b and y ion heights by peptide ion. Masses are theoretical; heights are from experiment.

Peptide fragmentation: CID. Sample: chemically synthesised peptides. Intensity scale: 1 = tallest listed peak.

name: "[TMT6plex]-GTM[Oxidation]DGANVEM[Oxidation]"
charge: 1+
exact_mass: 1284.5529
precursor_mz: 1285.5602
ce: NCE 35
x: [388.2393, 535.2748, 650.3017, 707.3232, 778.3603, 892.4032, 898.3281, 991.4716, 999.3758, 1120.5142]
I: [0.01, 0.04, 0.99, 0.04, 0.12, 0.20, 0.01, 0.56, 0.02, 1.00]
label: ["b(2)", "b(3)", "b(4)", "b(5)", "b(6)", "b(7)", "y(8)", "b(8)", "y(9)", "b(9)"]

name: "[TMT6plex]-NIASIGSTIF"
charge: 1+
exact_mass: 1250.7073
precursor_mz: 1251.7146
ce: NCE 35
x: [457.2972, 528.3343, 615.3663, 728.4504, 785.4719, 872.5039, 908.5088, 973.5516, 1086.6356]
I: [0.23, 0.48, 0.53, 0.62, 0.38, 0.45, 0.08, 0.80, 1.00]
label: ["b(2)", "b(3)", "b(4)", "b(5)", "b(6)", "b(7)", "y(9)", "b(8)", "b(9)"]

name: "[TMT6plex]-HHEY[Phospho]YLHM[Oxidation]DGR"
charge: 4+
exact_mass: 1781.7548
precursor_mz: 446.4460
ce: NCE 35
x: [232.1404, 252.6477, 317.1689, 347.1674, 367.2291, 430.5270, 472.8516, 479.5388, 494.2028, 504.2880, 517.8812, 520.2155, 575.7230, 576.7575, 631.2617, 640.2443]
I: [0.03, 0.02, 0.02, 0.01, 0.06, 1.00, 0.09, 0.01, 0.03, 0.01, 0.04, 0.03, 0.02, 0.01, 0.03, 0.02]
label: ["y(2)", "b(2)(2+)", "b(3)(2+)", "y(3)", "b(1)", "b(7)(3+)", "y(10)(3+)", "b(8)(3+)", "y(4)", "b(2)", "b(9)(3+)", "b(5)(2+)", "y(8)(2+)", "b(6)(2+)", "y(5)", "y(9)(2+)"]

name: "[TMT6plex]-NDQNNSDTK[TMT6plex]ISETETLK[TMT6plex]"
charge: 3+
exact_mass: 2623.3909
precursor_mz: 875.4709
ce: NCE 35
x: [344.2131, 376.2757, 459.2401, 489.3598, 587.2986, 590.4075, 701.3416, 719.4501, 738.3782, 753.9608, 794.9202, 804.4846, 815.3845, 820.4977, 838.4362, 861.9981, 902.4166, 902.9575, 905.5141, 949.5403, 953.4813, 962.5356, 1017.4435, 1019.5571, 1036.5724, 1068.5265, 1083.5863, 1118.4912, 1125.0685, 1141.0999, 1149.6565, 1588.8331, 1607.9620]
I: [0.06, 0.21, 0.46, 0.09, 0.06, 0.20, 0.08, 0.12, 0.32, 0.10, 0.27, 1.00, 0.07, 0.25, 0.16, 0.05, 0.02, 0.17, 0.04, 0.09, 0.06, 0.09, 0.83, 0.17, 0.37, 0.10, 0.39, 0.04, 0.16, 0.07, 0.13, 0.02, 0.02]
label: ["b(1)", "y(1)", "b(2)", "y(2)", "b(3)", "y(3)", "b(4)", "y(4)", "b(9)(2+)", "y(9)(2+)", "b(10)(2+)", "y(10)(2+)", "b(5)", "y(5)", "b(11)(2+)", "y(11)(2+)", "b(6)", "b(12)(2+)", "y(12)(2+)", "y(6)", "b(13)(2+)", "y(13)(2+)", "b(7)", "y(14)(2+)", "y(7)", "b(15)(2+)", "y(15)(2+)", "b(8)", "b(16)(2+)", "y(16)(2+)", "y(8)", "b(10)", "y(10)"]

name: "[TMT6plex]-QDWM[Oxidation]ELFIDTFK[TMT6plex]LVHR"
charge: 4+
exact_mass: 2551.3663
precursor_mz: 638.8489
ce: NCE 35
x: [312.1779, 358.2288, 377.2396, 411.2463, 441.2978, 453.2766, 473.2557, 502.2994, 514.8320, 524.3303, 539.9941, 565.3558, 583.0083, 622.8693, 632.0201, 659.3350, 679.4113, 694.0466, 752.9455, 793.4255, 806.3704, 809.4875, 874.0089, 935.4130, 947.5266, 1048.4971, 1071.5709, 1195.5656]
I: [0.04, 0.02, 0.05, 0.02, 0.05, 0.04, 0.07, 0.09, 0.07, 0.19, 0.06, 0.17, 0.05, 0.64, 0.01, 0.12, 0.54, 0.06, 1.00, 0.05, 0.05, 0.21, 0.20, 0.21, 0.04, 0.09, 0.01, 0.02]
label: ["y(2)", "b(1)", "y(7)(3+)", "y(3)", "y(5)(2+)", "y(9)(3+)", "b(2)", "y(10)(3+)", "y(6)(2+)", "y(4)", "y(11)(3+)", "y(7)(2+)", "y(12)(3+)", "y(8)(2+)", "y(13)(3+)", "b(3)", "y(9)(2+)", "y(14)(3+)", "y(10)(2+)", "b(15)(3+)", "b(4)", "y(11)(2+)", "y(12)(2+)", "b(5)", "y(13)(2+)", "b(6)", "b(13)(2+)", "b(7)"]

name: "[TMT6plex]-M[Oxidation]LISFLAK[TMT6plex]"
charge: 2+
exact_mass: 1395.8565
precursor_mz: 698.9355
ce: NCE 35
x: [376.2757, 377.2056, 447.3128, 490.2897, 560.3969, 603.3737, 707.4653, 794.4974, 837.4742, 907.5814, 950.5582, 1020.6655, 1021.5953]
I: [0.41, 0.28, 0.42, 0.27, 0.34, 0.47, 0.24, 1.00, 0.12, 0.48, 0.23, 0.43, 0.37]
label: ["y(1)", "b(1)", "y(2)", "b(2)", "y(3)", "b(3)", "y(4)", "y(5)", "b(5)", "y(6)", "b(6)", "y(7)", "b(7)"]

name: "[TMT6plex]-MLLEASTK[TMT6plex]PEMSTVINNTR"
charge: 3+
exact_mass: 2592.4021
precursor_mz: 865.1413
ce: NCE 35
x: [361.2107, 474.2948, 504.2525, 518.2662, 587.3788, 617.3365, 666.9017, 715.4281, 716.4050, 779.9494, 787.4586, 809.9429, 817.4526, 845.4696, 874.4905, 888.9857, 904.4847, 939.5013, 975.5382, 989.0437, 1004.0225, 1035.5251, 1045.5857, 1060.5646, 1102.6072, 1117.1066, 1159.6287, 1164.5677, 1210.1525, 1261.6205, 1332.7961]
I: [0.13, 0.26, 0.06, 0.03, 0.19, 0.13, 1.00, 0.19, 0.45, 0.48, 0.29, 0.42, 0.16, 0.19, 0.13, 0.06, 0.39, 0.71, 0.13, 0.23, 0.23, 0.19, 0.16, 0.32, 0.16, 0.48, 0.10, 0.06, 0.19, 0.74, 0.06]
label: ["b(1)", "b(2)", "y(4)", "y(9)(2+)", "b(3)", "y(5)", "b(8)(2+)", "b(9)(2+)", "y(6)", "b(10)(2+)", "b(5)", "y(12)(2+)", "y(7)", "b(11)(2+)", "b(6)", "b(12)(2+)", "y(8)", "y(15)(2+)", "b(7)", "b(14)(2+)", "y(16)(2+)", "y(9)", "b(15)(2+)", "y(17)(2+)", "b(16)(2+)", "y(18)(2+)", "b(17)(2+)", "y(10)", "b(18)(2+)", "y(11)", "b(8)"]

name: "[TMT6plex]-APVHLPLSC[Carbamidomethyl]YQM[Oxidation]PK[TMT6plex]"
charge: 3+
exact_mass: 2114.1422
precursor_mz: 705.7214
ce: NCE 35
x: [301.2073, 317.6974, 374.2394, 374.7149, 376.2757, 422.7657, 473.3285, 479.3078, 497.3285, 522.8238, 579.7779, 602.8391, 620.3639, 634.3874, 636.3199, 684.8463, 741.3883, 747.4715, 748.4225, 821.9178, 907.9784, 911.4858, 957.6083, 1071.5165, 1158.5485, 1368.6853]
I: [0.02, 0.09, 0.05, 0.03, 0.04, 0.01, 0.35, 0.07, 0.08, 0.02, 0.02, 0.04, 0.08, 0.15, 0.01, 1.00, 0.09, 0.32, 0.45, 0.32, 0.01, 0.05, 0.02, 0.03, 0.04, 0.03]
label: ["b(1)", "b(4)(2+)", "b(5)(2+)", "y(4)(2+)", "y(1)", "b(6)(2+)", "y(2)", "b(7)(2+)", "b(3)", "b(8)(2+)", "y(7)(2+)", "b(9)(2+)", "y(3)", "b(4)", "y(8)(2+)", "y(9)(2+)", "y(10)(2+)", "b(5)", "y(4)", "b(12)(2+)", "y(13)(2+)", "y(5)", "b(7)", "y(6)", "y(7)", "y(9)"]

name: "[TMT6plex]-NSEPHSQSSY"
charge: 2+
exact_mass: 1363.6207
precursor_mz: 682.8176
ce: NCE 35
x: [269.1132, 344.2131, 356.1452, 397.7034, 403.1774, 431.2452, 441.2194, 467.6987, 484.2038, 505.2487, 548.7646, 560.2878, 571.2358, 592.2807, 657.3405, 708.2947, 794.3994, 805.3475, 881.4315, 934.3901, 1009.4901]
I: [0.02, 0.02, 0.04, 0.13, 0.01, 0.07, 0.07, 0.01, 0.06, 0.47, 0.46, 1.00, 0.12, 0.29, 0.04, 0.01, 0.39, 0.59, 0.15, 0.02, 0.01]
label: ["y(2)", "b(1)", "y(3)", "b(5)(2+)", "y(7)(2+)", "b(2)", "b(6)(2+)", "y(8)(2+)", "y(4)", "b(7)(2+)", "b(8)(2+)", "b(3)", "y(5)", "b(9)(2+)", "b(4)", "y(6)", "b(5)", "y(7)", "b(6)", "y(8)", "b(7)"]

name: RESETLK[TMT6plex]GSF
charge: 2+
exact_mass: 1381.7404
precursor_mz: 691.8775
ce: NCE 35
x: [286.1510, 358.6823, 373.1830, 390.7445, 441.2683, 502.2256, 505.7896, 537.3113, 549.3057, 565.8220, 603.2733, 609.3380, 613.8270, 667.3976, 716.3574, 780.4817, 881.5294, 1010.5720, 1097.6040, 1226.6466]
I: [0.04, 0.04, 0.06, 0.02, 0.04, 0.26, 0.04, 0.26, 0.06, 0.21, 0.13, 1.00, 0.11, 0.25, 0.06, 0.11, 0.30, 0.06, 0.17, 0.49]
label: ["b(2)", "b(6)(2+)", "b(3)", "y(5)(2+)", "y(6)(2+)", "b(4)", "y(7)(2+)", "b(7)(2+)", "y(8)(2+)", "b(8)(2+)", "b(5)", "b(9)(2+)", "y(9)(2+)", "y(4)", "b(6)", "y(5)", "y(6)", "y(7)", "y(8)", "y(9)"]